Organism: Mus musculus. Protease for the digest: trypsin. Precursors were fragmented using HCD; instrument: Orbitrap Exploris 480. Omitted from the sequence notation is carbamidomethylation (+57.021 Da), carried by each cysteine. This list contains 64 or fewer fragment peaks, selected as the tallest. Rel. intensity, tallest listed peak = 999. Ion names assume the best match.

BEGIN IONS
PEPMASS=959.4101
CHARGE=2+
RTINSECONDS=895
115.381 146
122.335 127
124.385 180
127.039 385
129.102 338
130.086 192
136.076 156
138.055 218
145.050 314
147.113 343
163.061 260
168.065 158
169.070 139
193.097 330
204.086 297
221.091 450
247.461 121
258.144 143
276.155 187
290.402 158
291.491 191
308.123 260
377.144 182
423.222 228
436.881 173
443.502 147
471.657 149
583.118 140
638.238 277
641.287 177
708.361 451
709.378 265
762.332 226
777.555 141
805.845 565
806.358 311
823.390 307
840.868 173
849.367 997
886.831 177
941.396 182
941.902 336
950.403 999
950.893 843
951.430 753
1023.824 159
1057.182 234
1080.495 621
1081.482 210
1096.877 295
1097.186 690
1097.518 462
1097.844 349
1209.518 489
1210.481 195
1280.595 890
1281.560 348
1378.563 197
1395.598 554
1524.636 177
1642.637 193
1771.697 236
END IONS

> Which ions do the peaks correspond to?
m/z 147.113: y1
m/z 276.155: y2
m/z 423.222: y3
m/z 708.361: y5
m/z 823.390: y6
m/z 1080.495: y8
m/z 1209.518: y9
m/z 1280.595: y10
m/z 1395.598: y11
m/z 762.332: y12²⁺
m/z 805.845: y13²⁺
m/z 849.367: y14²⁺
m/z 221.091: b2
m/z 308.123: b3
m/z 638.238: b6
m/z 1642.637: b14
m/z 1771.697: b15
m/z 129.102: y1-H2O
m/z 130.086: y1-NH3
m/z 258.144: y2-H2O
m/z 806.358: y6-NH3
m/z 1378.563: y11-NH3
m/z 377.144: b4-H2O
m/z 193.097: a2
m/z 950.403: parent-H2O²⁺
m/z 950.893: parent-NH3²⁺
m/z 136.076: immonium Y

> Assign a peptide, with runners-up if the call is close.
GYSSQDAEEQDREFEK [near certain]

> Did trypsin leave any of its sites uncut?
1 skipped, after R12.